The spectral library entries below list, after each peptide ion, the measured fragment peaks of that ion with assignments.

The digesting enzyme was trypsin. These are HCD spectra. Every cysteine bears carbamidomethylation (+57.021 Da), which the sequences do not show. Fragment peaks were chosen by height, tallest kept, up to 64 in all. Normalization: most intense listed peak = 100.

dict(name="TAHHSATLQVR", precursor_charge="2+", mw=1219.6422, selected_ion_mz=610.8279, msms=[(1018.071, 6), (911.505, 80, "y8"), (893.467, 7), (866.425, 12), (774.444, 100, "y7"), (718.346, 8), (687.417, 25, "y6"), (616.374, 6, "y5"), (602.320, 11), (601.822, 7, "precursor-H2O²⁺"), (551.289, 6), (549.060, 6), (533.697, 7), (524.781, 36, "y9²⁺"), (524.188, 5), (456.255, 40, "y8²⁺"), (419.214, 20), (356.234, 5), (355.070, 41), (310.150, 49, "b3"), (299.063, 9), (292.141, 6, "b3-H2O"), (275.125, 26, "internal HH"), (258.097, 5), (239.094, 10), (226.130, 5), (195.087, 6), (178.853, 4), (175.118, 8, "y1"), (167.092, 5)])
ID confidence: 99%

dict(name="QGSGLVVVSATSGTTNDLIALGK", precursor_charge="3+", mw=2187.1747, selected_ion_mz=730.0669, msms=[(1448.755, 14, "y15"), (1290.689, 27, "y13"), (1273.673, 13, "y13-NH3"), (1189.638, 35, "y12"), (1172.628, 16, "y12-H2O+i"), (1171.631, 14, "y12-H2O"), (1102.608, 66, "y11"), (1084.607, 15, "y11-H2O"), (1045.590, 21, "y10"), (989.525, 32), (988.537, 43), (944.543, 28, "y9"), (923.495, 15), (859.490, 25), (843.491, 37, "y8"), (810.431, 24, "b9-NH3"), (809.450, 27, "b9-H2O"), (740.433, 24, "b8"), (723.412, 24), (722.420, 21, "b8-H2O"), (682.357, 14), (641.360, 64, "b7"), (631.381, 14), (624.340, 41, "b7-NH3"), (623.349, 59, "b7-H2O"), (614.424, 21, "y6"), (613.366, 14, "a7"), (542.293, 68, "b6"), (525.268, 65, "b6-NH3"), (524.284, 43, "b6-H2O"), (514.299, 15, "y10-H2O²⁺"), (501.338, 29, "y5"), (497.272, 21), (426.197, 64, "b5-NH3"), (414.234, 34), (405.229, 37), (398.202, 55), (396.226, 15), (388.255, 98, "y4"), (370.720, 15), (341.183, 35), (329.145, 13), (323.173, 16), (317.218, 39, "y3"), (315.167, 16, "internal GSGL"), (313.114, 45, "b4-NH3"), (270.181, 13, "internal GLV"), (268.165, 30), (258.145, 19, "internal SGL"), (242.114, 21), (240.134, 18, "internal SGL-H2O"), (229.118, 13, "internal DL"), (228.098, 13), (204.134, 100, "y2"), (201.123, 17, "internal DL-CO"), (199.144, 19, "internal VV"), (187.108, 16, "y2-NH3"), (186.124, 15, "y2-H2O"), (186.087, 13, "b2"), (171.149, 16, "internal VV-CO"), (171.076, 15), (169.097, 21), (159.076, 14, "internal SA"), (147.113, 25, "y1")])
ID confidence: 99%

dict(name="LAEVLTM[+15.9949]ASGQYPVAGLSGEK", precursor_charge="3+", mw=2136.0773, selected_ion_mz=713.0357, msms=[(1193.549, 36), (1167.882, 3), (1046.478, 45), (1029.625, 4), (1021.532, 14), (1020.539, 13, "y10"), (993.452, 34), (976.426, 3), (975.445, 37), (957.427, 4), (884.449, 5), (857.472, 100, "y9"), (846.402, 26), (821.345, 5), (807.393, 21), (789.405, 3), (765.382, 4), (760.422, 17, "y8"), (731.375, 12), (705.316, 5), (694.308, 34), (677.182, 3), (661.350, 42, "y7"), (623.328, 3), (602.208, 5), (599.324, 5), (598.841, 4), (590.314, 24, "y6"), (580.270, 11), (526.323, 5, "b5"), (522.289, 3), (494.760, 4), (493.236, 10), (486.291, 3), (473.164, 16), (429.241, 15, "y9²⁺"), (420.210, 18, "y4"), (416.142, 19), (413.240, 5, "b4"), (382.176, 9), (373.207, 45), (325.190, 3), (314.170, 14, "b3"), (300.155, 3, "internal AEV"), (294.181, 5), (268.164, 5, "internal PVA"), (250.118, 5), (244.094, 3), (235.107, 32), (219.112, 9), (215.139, 6), (207.112, 51), (201.121, 4), (201.087, 3), (197.128, 11), (191.117, 9), (186.087, 3), (185.128, 14, "b2"), (183.150, 3), (175.118, 3), (169.133, 16), (162.088, 3), (157.133, 9, "a2"), (147.112, 9, "y1")])
ID confidence: 99%

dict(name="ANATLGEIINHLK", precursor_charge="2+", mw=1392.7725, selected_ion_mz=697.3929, msms=[(1208.697, 6, "y11"), (1181.564, 14), (1168.540, 6), (1167.517, 7), (1138.655, 20), (1137.674, 29), (1036.616, 52, "y9"), (1023.487, 12), (1006.554, 6), (1005.535, 17), (926.432, 6), (923.530, 100, "y8"), (906.511, 14, "y8-NH3"), (893.492, 5), (890.516, 5), (878.472, 13), (866.511, 7, "y7"), (858.477, 16), (811.396, 7), (807.428, 16), (777.430, 23), (737.462, 27, "y6"), (675.329, 13), (664.344, 18), (641.300, 6), (624.385, 25, "y5"), (611.328, 12), (540.756, 6), (512.310, 5), (512.237, 21), (511.298, 24, "y4"), (503.283, 14), (453.247, 18, "b5-H2O"), (436.222, 5), (404.213, 42), (397.257, 19, "y3"), (389.184, 13), (365.191, 17, "internal INH"), (358.172, 22, "b4"), (341.146, 7, "b4-NH3"), (340.161, 30, "b4-H2O"), (325.187, 7), (323.136, 19), (313.151, 16), (310.176, 6), (300.156, 13, "internal LGE"), (269.125, 15), (268.166, 5), (260.197, 6, "y2"), (257.124, 43, "b3"), (251.149, 6, "internal HL"), (242.150, 23), (233.131, 6), (215.139, 13, "internal TL"), (212.103, 12), (204.135, 21), (199.181, 17), (197.129, 5, "internal TL-H2O"), (187.144, 33, "internal TL-CO"), (187.107, 6), (186.087, 65, "b2"), (169.060, 14, "b2-NH3"), (147.113, 22, "y1"), (141.065, 5)])
ID confidence: 99%

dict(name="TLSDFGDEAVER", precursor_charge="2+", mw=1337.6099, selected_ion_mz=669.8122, msms=[(1208.566, 2), (1132.885, 1), (1124.484, 86, "y10"), (1124.301, 2), (1124.228, 2), (1106.478, 6, "y10-H2O"), (1054.487, 7), (1037.456, 19, "y9"), (967.535, 2), (953.440, 5), (937.435, 1), (936.420, 2), (922.426, 42, "y8"), (880.401, 1), (838.497, 1), (837.481, 1), (825.381, 10), (775.357, 45, "y7"), (718.335, 9, "y6"), (697.042, 1), (694.347, 5), (661.310, 4), (603.310, 22, "y5"), (593.298, 2), (585.299, 1, "y5-H2O"), (576.277, 5), (508.089, 1), (478.270, 1), (474.268, 11, "y4"), (461.717, 2, "y8²⁺"), (417.199, 2, "b4"), (407.164, 1), (403.232, 4, "y3"), (399.188, 1, "b4-H2O"), (391.235, 1), (373.137, 1, "internal GDEA"), (361.025, 2), (359.029, 4), (327.167, 1), (320.124, 1, "internal DFG"), (317.188, 1), (309.158, 1), (304.161, 2, "y2"), (302.171, 2, "b3"), (298.138, 1), (289.190, 1), (287.130, 1), (284.158, 1, "b3-H2O"), (260.197, 1), (256.130, 1), (215.139, 25, "b2"), (203.066, 2, "internal SD"), (199.107, 1), (187.158, 1), (187.144, 100, "a2"), (187.120, 1), (175.119, 11, "y1"), (171.113, 3, "internal AV"), (157.060, 1), (147.112, 2), (143.118, 4, "internal AV-CO"), (142.123, 1)])
ID confidence: 99%